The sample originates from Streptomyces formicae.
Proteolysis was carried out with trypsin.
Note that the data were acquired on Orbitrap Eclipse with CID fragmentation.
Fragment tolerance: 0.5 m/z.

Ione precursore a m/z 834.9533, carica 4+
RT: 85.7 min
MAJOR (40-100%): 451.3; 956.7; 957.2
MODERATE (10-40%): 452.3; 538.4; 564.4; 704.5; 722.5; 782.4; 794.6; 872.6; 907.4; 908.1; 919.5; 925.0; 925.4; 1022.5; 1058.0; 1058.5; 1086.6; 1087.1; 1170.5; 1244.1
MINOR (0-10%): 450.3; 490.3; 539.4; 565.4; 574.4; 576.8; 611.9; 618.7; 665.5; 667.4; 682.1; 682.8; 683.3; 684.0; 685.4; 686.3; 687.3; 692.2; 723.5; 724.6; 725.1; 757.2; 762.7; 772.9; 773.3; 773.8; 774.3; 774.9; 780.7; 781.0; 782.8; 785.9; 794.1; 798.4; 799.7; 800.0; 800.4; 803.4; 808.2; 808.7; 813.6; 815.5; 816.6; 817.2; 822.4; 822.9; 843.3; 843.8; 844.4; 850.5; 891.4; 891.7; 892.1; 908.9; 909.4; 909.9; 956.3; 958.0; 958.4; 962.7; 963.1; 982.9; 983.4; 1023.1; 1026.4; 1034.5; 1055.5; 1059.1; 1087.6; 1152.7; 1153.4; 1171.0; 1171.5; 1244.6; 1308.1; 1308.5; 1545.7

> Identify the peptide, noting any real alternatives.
{"(tmtpro)-QLAAAC(cam)DYPLHLGVTEAGPAFQGTIK(tmtpro)": "99%"}

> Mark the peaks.
956.7: y(16)-H2O²⁺
451.3: y(1)
1086.6: b(18)²⁺
1058.0: b(17)²⁺
722.5: y(4)
564.4: y(2)
1170.5: b(20)²⁺
919.5: b(6)
907.4: b(14)²⁺
1022.5: b(16)²⁺ or y(17)²⁺
1244.1: b(21)²⁺
704.5: y(4)-H2O or b(10)²⁺
452.3: y(1)+i
665.5: y(3)
1034.5: b(7)
850.5: y(5)
565.4: y(2)+i
723.5: y(4)+i